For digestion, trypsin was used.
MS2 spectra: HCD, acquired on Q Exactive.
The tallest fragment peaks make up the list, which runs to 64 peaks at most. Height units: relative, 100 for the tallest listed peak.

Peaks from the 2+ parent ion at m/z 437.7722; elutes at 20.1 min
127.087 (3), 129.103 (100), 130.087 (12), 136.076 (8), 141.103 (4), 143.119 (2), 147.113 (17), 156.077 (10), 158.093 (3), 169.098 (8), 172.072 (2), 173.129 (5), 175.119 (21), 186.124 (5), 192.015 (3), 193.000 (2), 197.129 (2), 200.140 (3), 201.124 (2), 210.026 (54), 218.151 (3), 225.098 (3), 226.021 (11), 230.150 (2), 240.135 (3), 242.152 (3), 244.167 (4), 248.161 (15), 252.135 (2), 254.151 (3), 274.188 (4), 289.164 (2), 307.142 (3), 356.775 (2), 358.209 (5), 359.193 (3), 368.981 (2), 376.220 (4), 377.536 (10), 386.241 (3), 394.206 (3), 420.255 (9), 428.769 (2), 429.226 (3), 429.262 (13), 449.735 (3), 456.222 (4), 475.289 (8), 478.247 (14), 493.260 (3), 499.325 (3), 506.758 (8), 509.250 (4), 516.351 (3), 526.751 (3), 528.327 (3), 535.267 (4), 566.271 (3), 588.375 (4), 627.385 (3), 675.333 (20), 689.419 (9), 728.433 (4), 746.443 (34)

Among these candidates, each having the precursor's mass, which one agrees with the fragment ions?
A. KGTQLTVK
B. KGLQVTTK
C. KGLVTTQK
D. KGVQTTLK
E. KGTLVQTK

Choose E, KGTLVQTK.

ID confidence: 0.99
Interpreted peaks: y1-H2O 129.10 | y1-NH3 130.09 | y1 147.11 | b2-NH3 169.10 | b2 186.12 | y2-H2O 230.15 | y2 248.16 | y3-H2O 358.21 | y3-NH3 359.19 | y3 376.22 | precursor-H2O^2+ 428.77 | precursor-NH3^2+ 429.26 | y4 475.29 | b5 499.33 | y5 588.38 | b6 627.39 | y6 689.42 | b7 728.43 | y7 746.44